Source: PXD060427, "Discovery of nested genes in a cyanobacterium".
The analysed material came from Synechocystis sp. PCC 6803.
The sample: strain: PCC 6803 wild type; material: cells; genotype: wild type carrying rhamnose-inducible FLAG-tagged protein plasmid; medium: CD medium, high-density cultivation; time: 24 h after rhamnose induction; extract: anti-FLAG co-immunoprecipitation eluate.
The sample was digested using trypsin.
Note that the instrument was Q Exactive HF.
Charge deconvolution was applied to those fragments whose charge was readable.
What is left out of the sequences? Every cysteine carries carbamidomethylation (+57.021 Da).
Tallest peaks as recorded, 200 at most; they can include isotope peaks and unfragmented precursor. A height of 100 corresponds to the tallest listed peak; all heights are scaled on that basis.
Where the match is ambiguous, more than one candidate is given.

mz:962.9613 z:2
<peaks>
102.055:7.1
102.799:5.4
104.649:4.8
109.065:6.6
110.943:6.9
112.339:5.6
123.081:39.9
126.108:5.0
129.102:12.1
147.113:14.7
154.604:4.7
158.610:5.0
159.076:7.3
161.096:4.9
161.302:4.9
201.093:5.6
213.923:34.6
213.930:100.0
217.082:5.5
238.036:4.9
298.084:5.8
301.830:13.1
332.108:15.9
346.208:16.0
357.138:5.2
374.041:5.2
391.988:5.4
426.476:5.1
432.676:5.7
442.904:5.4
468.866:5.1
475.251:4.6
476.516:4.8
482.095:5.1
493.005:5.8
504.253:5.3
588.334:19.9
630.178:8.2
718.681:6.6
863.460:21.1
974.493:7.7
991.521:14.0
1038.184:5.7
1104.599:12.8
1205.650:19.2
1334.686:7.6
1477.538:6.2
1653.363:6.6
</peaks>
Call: SASEDTETLQFQLEAQK
Posterior probability: 99%
Formula: C81H129N21O33
Theoretical neutral mass: 1923.9062 Da
Precursor mass error: +1.0 ppm
Intensity explained: 35%
Backbone bonds with an ion: 10 of 16
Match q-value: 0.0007
Organism: Synechocystis sp.
Order not shown by the fragments: S1-A2, S3-T6, F11-Q12, A15-Q16
Peak annotations:
863.460  y7
588.334  y5
1205.650  y10
346.208  y3
332.108  internal SED
147.113  y1
991.521  y8
1104.599  y9
129.102  y1-18
974.493  y8-17
1334.686  y11
159.076  b2
102.055  Imm-E
357.138  b4-18
475.251  y4